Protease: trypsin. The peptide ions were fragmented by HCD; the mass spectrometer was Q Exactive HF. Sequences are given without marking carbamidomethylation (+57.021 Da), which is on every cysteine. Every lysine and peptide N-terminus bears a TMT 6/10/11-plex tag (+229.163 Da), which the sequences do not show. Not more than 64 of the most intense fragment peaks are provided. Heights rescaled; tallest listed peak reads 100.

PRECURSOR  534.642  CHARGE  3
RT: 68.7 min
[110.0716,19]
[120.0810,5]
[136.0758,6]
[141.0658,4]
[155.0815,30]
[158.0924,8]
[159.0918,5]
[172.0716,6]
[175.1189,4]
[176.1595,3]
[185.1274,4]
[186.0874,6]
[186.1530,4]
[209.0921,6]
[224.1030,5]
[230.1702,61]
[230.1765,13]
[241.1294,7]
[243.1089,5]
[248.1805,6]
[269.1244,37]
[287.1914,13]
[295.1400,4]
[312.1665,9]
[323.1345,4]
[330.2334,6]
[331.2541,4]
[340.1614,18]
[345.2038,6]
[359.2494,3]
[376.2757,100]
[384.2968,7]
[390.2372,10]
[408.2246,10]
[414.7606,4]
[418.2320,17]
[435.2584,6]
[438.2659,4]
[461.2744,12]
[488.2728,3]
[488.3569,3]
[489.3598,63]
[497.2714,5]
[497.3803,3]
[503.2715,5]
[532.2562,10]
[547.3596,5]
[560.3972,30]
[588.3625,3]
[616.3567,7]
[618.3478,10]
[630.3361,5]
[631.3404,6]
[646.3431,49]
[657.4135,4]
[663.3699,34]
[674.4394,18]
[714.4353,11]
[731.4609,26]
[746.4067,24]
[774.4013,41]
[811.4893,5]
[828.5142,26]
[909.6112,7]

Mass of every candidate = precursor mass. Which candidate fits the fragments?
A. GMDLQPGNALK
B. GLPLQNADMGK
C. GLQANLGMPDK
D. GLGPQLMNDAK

A, sequence GMDLQPGNALK.

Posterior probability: 0.99
Marked peaks:
376.2757 → y1
489.3598 → y2
230.1702 → intact tag
646.3431 → b4
774.4013 → b5
269.1244 → int. PGN
560.3972 → y3
155.0815 → int. PG
731.4609 → y5
828.5142 → y6
746.4067 → a5
674.4394 → y4
340.1614 → int. PGNA
418.2320 → b2
287.1914 → b1
714.4353 → y5-NH3
390.2372 → a2
618.3478 → a4
158.0924 → int. NA-CO
186.0874 → int. NA
172.0716 → int. GN
243.1089 → int. GNA
811.4893 → y6-NH3
657.4135 → y4-NH3
185.1274 → int. AL
414.7606 → y6(2+)
359.2494 → y1-NH3